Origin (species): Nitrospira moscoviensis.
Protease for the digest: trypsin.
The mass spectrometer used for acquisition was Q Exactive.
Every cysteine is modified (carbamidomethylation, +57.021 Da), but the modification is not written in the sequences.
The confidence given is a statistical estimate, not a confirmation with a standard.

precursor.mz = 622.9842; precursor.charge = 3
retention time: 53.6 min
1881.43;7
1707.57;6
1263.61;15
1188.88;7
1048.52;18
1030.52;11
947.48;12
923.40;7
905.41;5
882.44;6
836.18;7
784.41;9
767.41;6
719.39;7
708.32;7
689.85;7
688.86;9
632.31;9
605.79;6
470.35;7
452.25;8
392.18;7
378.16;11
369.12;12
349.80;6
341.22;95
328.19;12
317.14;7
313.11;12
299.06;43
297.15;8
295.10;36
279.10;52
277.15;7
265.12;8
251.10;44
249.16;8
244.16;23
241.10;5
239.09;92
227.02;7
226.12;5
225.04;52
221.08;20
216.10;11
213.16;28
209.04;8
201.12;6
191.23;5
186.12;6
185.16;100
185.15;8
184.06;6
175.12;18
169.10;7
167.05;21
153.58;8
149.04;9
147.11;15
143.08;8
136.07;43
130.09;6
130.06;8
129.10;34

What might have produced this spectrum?
IVDYLSQTYEGKEPPK (firm, 99%)

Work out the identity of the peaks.
129.10 -> y1-H2O; 130.09 -> y1-NH3; 136.07 -> Y immonium; 147.11 -> y1; 185.16 -> a2; 213.16 -> b2; 244.16 -> y2; 317.14 -> int SQT; 328.19 -> b3; 341.22 -> y3; 378.16 -> int VDY; 392.18 -> int DYL; 452.25 -> y4-H2O; 632.31 -> y11++; 784.41 -> y7; 947.48 -> y8; 1030.52 -> y9-H2O; 1048.52 -> y9; 1263.61 -> y11

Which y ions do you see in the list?
y1, y2, y3, y7, y8, y9 and y11.

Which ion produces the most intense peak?
Peak at m/z 185.16, assigned a2: the first 2 residues (IV), charge 1+, minus CO.

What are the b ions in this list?
b2 and b3.

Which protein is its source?
Putative dihem cytochrome c (NITMOv2_3642, A0A0K2GGR8), residues 420 to 435.